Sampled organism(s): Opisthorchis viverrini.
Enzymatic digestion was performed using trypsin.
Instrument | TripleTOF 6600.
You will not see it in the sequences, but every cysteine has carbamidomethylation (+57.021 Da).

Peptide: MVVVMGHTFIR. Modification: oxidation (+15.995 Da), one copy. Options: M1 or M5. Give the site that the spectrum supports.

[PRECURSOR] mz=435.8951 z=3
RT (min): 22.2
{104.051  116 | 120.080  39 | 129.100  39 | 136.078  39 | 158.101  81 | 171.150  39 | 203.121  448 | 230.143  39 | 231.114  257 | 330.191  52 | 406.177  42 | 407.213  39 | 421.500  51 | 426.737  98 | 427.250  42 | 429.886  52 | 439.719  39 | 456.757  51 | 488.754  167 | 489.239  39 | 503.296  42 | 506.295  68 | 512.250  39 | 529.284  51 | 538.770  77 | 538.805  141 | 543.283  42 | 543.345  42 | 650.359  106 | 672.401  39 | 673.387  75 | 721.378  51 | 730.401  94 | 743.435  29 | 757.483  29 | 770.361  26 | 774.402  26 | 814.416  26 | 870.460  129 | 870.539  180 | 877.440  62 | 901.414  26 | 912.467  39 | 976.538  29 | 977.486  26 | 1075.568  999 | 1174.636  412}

The signal assigned to b2 at 231.114, y9 at 1075.568 and y10 at 1174.636 is compatible with M5 and not with M1. The site of modification is M5; the peptide is MVVVM(+15.99)GHTFIR.

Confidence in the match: 98%
Explained peaks:
104.05 imm. M
120.08 imm. F
203.12 a2
231.11 b2
429.89 p-H2O^3
456.76 y8-CH4SO^2
488.75 y8^2
529.28 y9-H2O^2
673.39 y5
730.40 y6
770.36 b7
877.44 y7
1075.57 y9
1174.64 y10